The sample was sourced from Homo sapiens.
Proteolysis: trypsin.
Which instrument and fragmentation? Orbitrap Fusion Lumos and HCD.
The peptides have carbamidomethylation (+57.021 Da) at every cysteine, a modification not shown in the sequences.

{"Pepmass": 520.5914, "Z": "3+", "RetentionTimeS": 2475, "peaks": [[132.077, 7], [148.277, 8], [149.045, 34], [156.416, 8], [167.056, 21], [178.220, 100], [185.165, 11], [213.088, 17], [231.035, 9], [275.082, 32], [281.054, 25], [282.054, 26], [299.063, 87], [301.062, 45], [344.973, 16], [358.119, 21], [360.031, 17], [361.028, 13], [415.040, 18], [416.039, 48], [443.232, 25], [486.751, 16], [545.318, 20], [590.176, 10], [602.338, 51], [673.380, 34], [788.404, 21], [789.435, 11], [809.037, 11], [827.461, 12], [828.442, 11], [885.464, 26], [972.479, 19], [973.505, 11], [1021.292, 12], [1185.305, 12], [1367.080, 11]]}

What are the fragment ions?
  275.082 b_2
  358.119 b_3-H2O
  443.232 y_8 2+
  486.751 y_9 2+
  545.318 y_4
  602.338 y_5
  673.380 y_6
  788.404 y_7
  885.464 y_8
  972.479 y_9

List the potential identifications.
NCTIVSPDAGGAK[GG]R 0.99

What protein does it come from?
Ribose-phosphate pyrophosphokinase 1 (PRPS1, P60891), residues 164 to 177.

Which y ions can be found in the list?
y4, y5, y6, y7, y8 and y9.

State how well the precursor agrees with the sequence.
The mass error is +0.1 ppm, as the calculated m/z is 520.5913.

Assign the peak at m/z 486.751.
mz=486.751; ion=y_9 2+; description=the last 9 residues (SPDAGGAKR), charge 2+